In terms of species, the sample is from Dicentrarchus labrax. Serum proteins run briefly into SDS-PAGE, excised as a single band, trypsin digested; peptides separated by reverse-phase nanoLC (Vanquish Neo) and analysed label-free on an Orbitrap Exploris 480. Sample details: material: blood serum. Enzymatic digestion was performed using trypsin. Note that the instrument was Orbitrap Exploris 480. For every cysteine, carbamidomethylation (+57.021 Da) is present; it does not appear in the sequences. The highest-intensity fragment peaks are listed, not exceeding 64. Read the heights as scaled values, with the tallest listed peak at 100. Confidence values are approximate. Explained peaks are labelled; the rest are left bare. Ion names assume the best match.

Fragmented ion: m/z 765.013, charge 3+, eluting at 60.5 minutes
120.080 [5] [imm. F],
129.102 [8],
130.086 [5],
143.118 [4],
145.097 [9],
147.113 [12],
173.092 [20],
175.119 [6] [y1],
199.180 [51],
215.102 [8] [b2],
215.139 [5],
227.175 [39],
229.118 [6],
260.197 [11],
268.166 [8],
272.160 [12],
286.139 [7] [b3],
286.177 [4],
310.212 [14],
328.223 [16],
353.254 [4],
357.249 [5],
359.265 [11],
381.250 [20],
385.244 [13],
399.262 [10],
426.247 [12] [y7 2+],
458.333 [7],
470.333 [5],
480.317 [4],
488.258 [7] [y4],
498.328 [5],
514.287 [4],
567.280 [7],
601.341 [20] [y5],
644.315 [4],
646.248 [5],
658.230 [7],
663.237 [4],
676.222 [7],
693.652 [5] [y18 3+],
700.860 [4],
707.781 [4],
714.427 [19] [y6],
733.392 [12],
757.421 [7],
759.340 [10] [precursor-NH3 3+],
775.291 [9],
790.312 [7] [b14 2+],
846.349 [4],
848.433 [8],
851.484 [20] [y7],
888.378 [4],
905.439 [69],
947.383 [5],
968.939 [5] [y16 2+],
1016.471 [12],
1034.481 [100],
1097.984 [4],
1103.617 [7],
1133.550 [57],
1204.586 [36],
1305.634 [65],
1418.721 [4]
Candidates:
* VDAAFVCPDDNTVHIIQGQR with a calcium ion in place of two protons (+37.947 Da) (unlocalised) (toss-up)